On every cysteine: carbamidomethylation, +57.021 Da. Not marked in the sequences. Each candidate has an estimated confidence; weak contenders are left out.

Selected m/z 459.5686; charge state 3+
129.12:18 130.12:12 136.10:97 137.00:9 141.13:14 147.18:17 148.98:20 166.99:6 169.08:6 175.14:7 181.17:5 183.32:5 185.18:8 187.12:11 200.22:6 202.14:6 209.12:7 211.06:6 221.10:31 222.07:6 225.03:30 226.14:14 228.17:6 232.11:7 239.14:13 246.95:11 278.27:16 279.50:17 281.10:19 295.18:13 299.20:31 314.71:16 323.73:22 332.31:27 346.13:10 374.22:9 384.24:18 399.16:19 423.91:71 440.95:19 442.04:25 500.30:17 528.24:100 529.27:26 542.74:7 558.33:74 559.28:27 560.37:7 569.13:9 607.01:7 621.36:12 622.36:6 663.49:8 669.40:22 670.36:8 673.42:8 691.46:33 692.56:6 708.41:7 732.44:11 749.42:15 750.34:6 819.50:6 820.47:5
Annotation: 147.18: y1 | 374.22: y3 | 558.33: y5 | 228.17: b2 | 399.16: b4 | 528.24: b5 | 691.46: b6 | 346.13: b6++ | 819.50: b7 | 129.12: y1-H2O | 211.06: b2-NH3 | 500.30: a5 | 136.10: immonium Y | 529.27: b5 isotope | 692.56: b6 isotope
Candidates, best first:
- ARGNEYQPSNIK | firm
Modified residues: none
Formula: C58H93N19O20
Monoisotopic mass: 1375.6844 Da
Explained intensity: 39%
Bond coverage: 7 of 11
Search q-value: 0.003
From protein: Large ribosomal subunit protein bL34m (MRPL34, Q9BQ48)
Organism: Homo sapiens
Stretches of unproven order: A1-R2, G3-N4, P8-S9, N10-I11

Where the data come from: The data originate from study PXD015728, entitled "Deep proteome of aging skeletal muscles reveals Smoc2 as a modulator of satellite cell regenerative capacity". Sample from Homo sapiens. Enzyme used for proteolysis: trypsin. What were the spectra measured on? Orbitrap Fusion Lumos. Fragments were measured at unit resolution, so match them within 0.5 m/z.